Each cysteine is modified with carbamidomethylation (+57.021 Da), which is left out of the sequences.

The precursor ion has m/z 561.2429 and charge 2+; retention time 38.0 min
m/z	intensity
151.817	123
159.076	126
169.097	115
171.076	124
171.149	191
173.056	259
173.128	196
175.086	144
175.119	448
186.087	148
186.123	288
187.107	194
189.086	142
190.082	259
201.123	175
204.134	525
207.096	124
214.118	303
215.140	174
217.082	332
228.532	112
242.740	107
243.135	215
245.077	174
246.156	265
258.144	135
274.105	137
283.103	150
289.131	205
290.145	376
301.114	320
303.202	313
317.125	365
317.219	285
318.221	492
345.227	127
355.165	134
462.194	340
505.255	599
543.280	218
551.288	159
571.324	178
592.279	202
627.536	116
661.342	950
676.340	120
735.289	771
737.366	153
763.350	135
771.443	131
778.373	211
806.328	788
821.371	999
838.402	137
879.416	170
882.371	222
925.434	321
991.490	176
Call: DGQCGVCVAR
Confidence in the match: 99%
Runners-up: nothing close
Modifications: only the fixed ones | Monoisotopic mass: 1120.4754 Da | Error: -3.7 ppm | Share of listed intensity explained: 27% | From protein: Ferredoxin-1 (fdx1, O67065) | Observed mass: 1120.471 Da | Order not shown by the fragments: D1-G2, G5-V6
Peaks accounted for:
151.817	123	none
159.076	126	none
169.097	115	none
171.076	124	none
171.149	191	none
173.056	259	b2
173.128	196	none
175.086	144	none
175.119	448	y1
186.087	148	none
186.123	288	none
187.107	194	none
189.086	142	none
190.082	259	none
201.123	175	none
204.134	525	none
207.096	124	none
214.118	303	none
215.140	174	none
217.082	332	none
228.532	112	none
242.740	107	none
243.135	215	none
245.077	174	none
246.156	265	y2
258.144	135	none
274.105	137	none
283.103	150	b3-H2O
289.131	205	none
290.145	376	none
301.114	320	b3
303.202	313	none
317.125	365	none
317.219	285	none
318.221	492	none
345.227	127	y3
355.165	134	none
462.194	340	none
505.255	599	y4
543.280	218	none
551.288	159	none
571.324	178	none
592.279	202	none
627.536	116	none
661.342	950	y6
676.340	120	none
735.289	771	none
737.366	153	none
763.350	135	none
771.443	131	none
778.373	211	none
806.328	788	none
821.371	999	y7
838.402	137	none
879.416	170	none
882.371	222	none
925.434	321	none
991.490	176	none

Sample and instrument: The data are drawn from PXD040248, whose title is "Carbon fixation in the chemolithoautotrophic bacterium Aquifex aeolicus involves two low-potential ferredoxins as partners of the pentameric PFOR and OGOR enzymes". Sample origin: Aquifex aeolicus. Conditions of this sample: strain: VF5; material: cells; medium: SME mineral medium with thiosulfate under H2/CO2; time: late exponential phase; extract: total protein extract (5% SDS), S-Trap digestion. Digestion of the proteins employed trypsin. The mass spectrometer used was Q Exactive, with HCD as the fragmentation method.